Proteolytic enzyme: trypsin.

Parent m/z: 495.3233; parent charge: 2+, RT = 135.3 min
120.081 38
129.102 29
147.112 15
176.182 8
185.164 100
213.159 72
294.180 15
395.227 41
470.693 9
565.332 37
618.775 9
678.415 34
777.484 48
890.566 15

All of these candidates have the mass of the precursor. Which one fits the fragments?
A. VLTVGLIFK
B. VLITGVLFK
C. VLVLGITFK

Candidate C. Matched b and y ion counts: 5 for A, 5 for B and 8 for C.

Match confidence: 99%
Peaks accounted for:
y1: 147.112
y2: 294.180
y3: 395.227
y5: 565.332
y6: 678.415
y7: 777.484
y8: 890.566
b2: 213.159
y1-H2O: 129.102
a2: 185.164
F immonium: 120.081